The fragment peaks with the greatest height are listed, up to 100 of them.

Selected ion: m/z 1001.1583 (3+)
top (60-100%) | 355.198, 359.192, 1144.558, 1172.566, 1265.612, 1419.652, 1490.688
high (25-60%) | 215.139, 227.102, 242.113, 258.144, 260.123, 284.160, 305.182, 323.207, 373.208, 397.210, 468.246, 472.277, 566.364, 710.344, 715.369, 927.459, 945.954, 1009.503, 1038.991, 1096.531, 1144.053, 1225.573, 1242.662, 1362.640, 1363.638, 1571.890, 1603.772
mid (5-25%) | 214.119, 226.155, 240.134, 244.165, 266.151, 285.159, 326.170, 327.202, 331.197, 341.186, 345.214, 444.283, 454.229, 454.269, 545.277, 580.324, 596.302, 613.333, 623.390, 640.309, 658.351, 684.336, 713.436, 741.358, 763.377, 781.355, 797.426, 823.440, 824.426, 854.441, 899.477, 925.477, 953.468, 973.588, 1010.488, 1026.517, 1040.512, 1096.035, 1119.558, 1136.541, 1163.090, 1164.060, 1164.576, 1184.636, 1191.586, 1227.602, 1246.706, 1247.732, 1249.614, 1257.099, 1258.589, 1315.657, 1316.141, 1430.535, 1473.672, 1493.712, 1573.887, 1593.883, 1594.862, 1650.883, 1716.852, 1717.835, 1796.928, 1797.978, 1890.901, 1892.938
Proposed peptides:
* ITSAVWGPLGEC(pam)IIAGHESGELNQYSAK (prob. 0.90)
Modified residues: propionamide on C12; Molecular formula: C132H205N35O43S; Calculated mass: 3000.4651 Da; Precursor mass error: -4.0 ppm; Matched intensity: 59%; Protein's organism: Homo sapiens; Precursor neutral mass: 3000.453 Da
Peak assignments: 1144.56 is y21^2+ isotope | 1172.57 is y22^2+ | 1490.69 is y14 | 1419.65 is y13 | 1265.61 is y23^2+ | 355.20 is b4-H2O | 359.19 is int(TSAV) | 1144.05 is y21^2+ | 1603.77 is y15 | 1096.53 is y10 | 373.21 is b4 | 260.12 is int(TSA) | 710.34 is y6 | 1225.57 is y11 | 284.16 is b3-H2O | 305.18 is y3 | 242.11 is int(TSA-H2O) | 1038.99 is y19^2+ | 1363.64 is y12 isotope | 468.25 is y4 | 215.14 is b2 | 715.37 is b7 | 1009.50 is y9 | 258.14 is int(SAV) | 472.28 is b5 | 1362.64 is y12 | 397.21 is int(PLGE) | 945.95 is y17^2+ | 823.44 is y7 | 1164.06 is y22-NH3^2+ | 444.28 is a5 | 1257.10 is y23-NH3^2+ | 1716.85 is y16 | 1890.90 is y17 | 684.34 is int(PLGEC(pam)I) | 1010.49 is y18^2+ | 596.30 is y5 | 658.35 is b6 | 454.27 is b5-H2O | 953.47 is b18^2+ | 345.21 is a4 | 240.13 is int(SAV-H2O) | 1473.67 is y14-NH3

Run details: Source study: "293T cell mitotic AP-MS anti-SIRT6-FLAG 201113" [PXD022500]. The sample is from Homo sapiens. The protease used was trypsin. These are HCD spectra acquired on Q Exactive HF.